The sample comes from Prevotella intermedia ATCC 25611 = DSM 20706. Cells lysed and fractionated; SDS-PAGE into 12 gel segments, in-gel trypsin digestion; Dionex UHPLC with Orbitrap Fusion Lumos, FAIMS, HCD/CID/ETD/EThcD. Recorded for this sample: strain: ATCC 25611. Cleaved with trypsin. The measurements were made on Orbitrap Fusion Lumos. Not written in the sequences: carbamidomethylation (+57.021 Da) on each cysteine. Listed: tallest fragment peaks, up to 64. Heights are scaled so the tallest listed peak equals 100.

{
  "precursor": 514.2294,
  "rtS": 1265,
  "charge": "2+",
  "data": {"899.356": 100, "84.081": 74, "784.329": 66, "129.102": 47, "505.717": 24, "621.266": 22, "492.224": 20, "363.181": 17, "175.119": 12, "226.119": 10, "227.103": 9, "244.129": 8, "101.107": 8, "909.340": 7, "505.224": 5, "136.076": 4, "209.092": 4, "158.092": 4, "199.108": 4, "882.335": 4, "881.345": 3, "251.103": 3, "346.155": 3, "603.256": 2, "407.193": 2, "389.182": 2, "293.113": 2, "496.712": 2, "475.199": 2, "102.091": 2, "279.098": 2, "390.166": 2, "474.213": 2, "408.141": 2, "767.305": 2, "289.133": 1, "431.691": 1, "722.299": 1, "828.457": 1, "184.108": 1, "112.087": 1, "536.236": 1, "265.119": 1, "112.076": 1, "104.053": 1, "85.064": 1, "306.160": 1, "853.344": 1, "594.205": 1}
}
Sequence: KDYEEGMR
Probability: 0.99
Calculated mass: 1026.4440 Da | Precursor mass error: +0.2 ppm | Intensity explained: 85% | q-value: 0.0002 | Observed mass: 1026.444 Da | Specificity: one end was not made by the enzyme | Residues whose order the peaks leave open: none
Labelled peaks:
175.12,y1
306.16,y2
363.18,y3
492.22,y4
621.27,y5
784.33,y6
899.36,y7
244.13,b2
407.19,b3
536.24,b4
722.30,b6
853.34,b7
158.09,y1-NH3
289.13,y2-NH3
346.16,y3-NH3
474.21,y4-H2O
475.20,y4-NH3
603.26,y5-H2O
767.31,y6-NH3
881.35,y7-H2O
882.34,y7-NH3
226.12,b2-H2O
227.10,b2-NH3
389.18,b3-H2O
390.17,b3-NH3
101.11,a1
505.22,precursor-H2O++
505.72,precursor-NH3++
251.10,int DY-CO
265.12,int YE-CO
279.10,int DY
293.11,int YE
408.14,int DYE
84.08,imm. K-NH3
104.05,imm. M
112.09,imm. R-NH3
136.08,imm. Y